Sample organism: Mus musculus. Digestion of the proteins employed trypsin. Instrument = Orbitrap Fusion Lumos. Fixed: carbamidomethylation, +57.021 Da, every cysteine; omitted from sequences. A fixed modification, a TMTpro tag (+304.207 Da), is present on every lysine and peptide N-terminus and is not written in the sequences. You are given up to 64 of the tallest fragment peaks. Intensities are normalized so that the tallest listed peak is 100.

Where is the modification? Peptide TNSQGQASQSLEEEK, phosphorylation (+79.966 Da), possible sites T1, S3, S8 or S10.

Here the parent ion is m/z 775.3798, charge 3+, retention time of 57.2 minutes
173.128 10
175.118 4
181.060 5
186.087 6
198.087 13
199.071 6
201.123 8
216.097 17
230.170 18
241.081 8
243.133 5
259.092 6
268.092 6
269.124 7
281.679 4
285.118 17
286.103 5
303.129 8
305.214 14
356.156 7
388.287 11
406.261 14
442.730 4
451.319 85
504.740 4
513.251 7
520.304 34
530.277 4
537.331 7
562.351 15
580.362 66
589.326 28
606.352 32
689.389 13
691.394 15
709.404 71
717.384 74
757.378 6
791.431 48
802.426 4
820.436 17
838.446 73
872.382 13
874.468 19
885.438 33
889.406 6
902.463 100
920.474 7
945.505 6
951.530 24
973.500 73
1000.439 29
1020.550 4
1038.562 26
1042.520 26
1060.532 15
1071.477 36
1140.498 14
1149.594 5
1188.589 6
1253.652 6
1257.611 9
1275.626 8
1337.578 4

The site is S3, and the peptide is written TNS(ph)QGQASQSLEEEK. Take b1 at 406.261 and b2 at 520.304: this evidence fits S3 and not T1. A modification at S3 accounts for b5 at 872.382, b6 at 1000.439 and b7 at 1071.477, whereas one at S8 does not. It is S3, and not S10, that fits b6 at 1000.439, y6 at 1038.562 and b7 at 1071.477.

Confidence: 99%
Ion assignments: 451.319 (y1); 580.362 (y2); 709.404 (y3); 838.446 (y4); 951.530 (y5); 1038.562 (y6); 1253.652 (y8); 406.261 (b1); 520.304 (b2); 872.382 (b5); 1000.439 (b6); 1071.477 (b7); 562.351 (y2-H2O); 281.679 (y2-H2O++); 691.394 (y3-H2O); 820.436 (y4-H2O); 1020.550 (y6-H2O); 1149.594 (y7-NH3); 589.326 (b3-H3PO4); 717.384 (b4-H3PO4); 902.463 (b6-H3PO4); 973.500 (b7-H3PO4); 1060.532 (b8-H3PO4); 1140.498 (b8-H2O); 1188.589 (b9-H3PO4); 1275.626 (b10-H3PO4); 173.128 (internal SL-CO); 186.087 (internal QG); 198.087 (internal SQ-H2O); 201.123 (internal SL); 216.097 (internal SQ); 241.081 (internal EE-H2O); 243.133 (internal LE); 259.092 (internal EE); 285.118 (internal SQS-H2O); 303.129 (internal SQS); 305.214 (whole tag)